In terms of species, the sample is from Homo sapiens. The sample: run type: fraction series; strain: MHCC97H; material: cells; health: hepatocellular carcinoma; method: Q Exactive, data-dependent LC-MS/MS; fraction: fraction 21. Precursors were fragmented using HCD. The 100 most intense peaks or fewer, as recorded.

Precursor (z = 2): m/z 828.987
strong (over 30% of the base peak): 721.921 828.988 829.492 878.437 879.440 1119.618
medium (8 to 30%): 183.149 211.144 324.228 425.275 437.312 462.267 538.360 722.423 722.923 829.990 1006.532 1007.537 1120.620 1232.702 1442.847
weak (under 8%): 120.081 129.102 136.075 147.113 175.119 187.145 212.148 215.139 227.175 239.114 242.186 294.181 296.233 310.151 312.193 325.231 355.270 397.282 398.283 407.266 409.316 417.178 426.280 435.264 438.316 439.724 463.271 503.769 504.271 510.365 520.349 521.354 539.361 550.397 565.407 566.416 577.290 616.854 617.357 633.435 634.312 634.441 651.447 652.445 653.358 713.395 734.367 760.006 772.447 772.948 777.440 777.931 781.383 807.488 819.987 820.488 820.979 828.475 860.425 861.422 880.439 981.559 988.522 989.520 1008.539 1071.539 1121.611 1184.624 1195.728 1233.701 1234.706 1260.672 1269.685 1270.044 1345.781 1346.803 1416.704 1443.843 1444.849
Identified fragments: 878.437 y(8)+ | 721.921 y(13)++ | 828.988 p++ | 1119.618 y(10)+ | 829.492 p++ M+1 | 879.440 y(8)+ M+1 | 722.423 y(13)++ M+1 | 1006.532 y(9)+ | 324.228 int. PLI | 211.144 int. PL | 462.267 y(4)+ | 1120.620 y(10)+ M+1 | 437.312 int. PLIL | 1007.537 y(9)+ M+1 | 425.275 b(4)+ | 1232.702 y(11)+ | 538.360 b(5)+ | 829.990 p++ M+2 | 722.923 y(13)++ M+2 | 183.149 int. PL-CO | 1442.847 y(13)+ | 565.407 int. PLILK | 294.181 b(3)-H2O+ | 772.447 y(14)++ | 819.987 p-H2O++ | 1443.843 y(13)+ M+1 | 633.435 b(6)-H2O+ | 880.439 y(8)+ M+2 | 397.282 a(4)+ | 651.447 b(6)+ | 520.349 b(5)-H2O+ | 215.139 b(2)+ | 312.193 b(3)+ | 242.186 int. LK | 820.488 p-H2O++ M+1 | 1233.701 y(11)+ M+1 | 187.145 a(2)+ | 616.854 y(11)++ | 325.231 int. PLI M+1 | 503.769 y(9)++ | 1345.781 y(12)+ | 772.948 y(14)++ M+1 | 463.271 y(4)+ M+1 | 120.081 imm F | 175.119 y(1)+ | 510.365 a(5)+ | 539.361 b(5)+ M+1 | 860.425 y(8)-H2O+ | 781.383 y(7)+ | 426.280 b(4)+ M+1 | 634.312 y(6)+ | 438.316 int. PLIL M+1 | 1008.539 y(9)+ M+2 | 407.266 b(4)-H2O+ | 617.357 y(11)++ M+1 | 227.175 int. LI | 521.354 b(5)-H2O+ M+1 | 355.270 int. ILK | 1444.849 y(13)+ M+2 | 1234.706 y(11)+ M+2 | 861.422 y(8)-H2O+ M+1 | 577.290 y(5)+ | 398.283 a(4)+ M+1 | 504.271 y(9)++ M+1 | 652.445 b(6)+ M+1 | 439.724 y(8)++ | 212.148 int. PL M+1 | 634.441 b(6)-H2O+ M+1 | 988.522 y(9)-H2O+ | 417.178 int. PFGN[+0.9840]
Peptide: LTPLILKPFGN[+0.9840]SISR (0.99)
Modifications: deamidation on N11; Calculated monoisotopic mass: 1655.9610 Da; Backbone bonds with an ion: 12 of 14; Protein: Delta(14)-sterol reductase LBR (LBR, Q14739); Location: 117-131; Order not shown by the fragments: S12-S14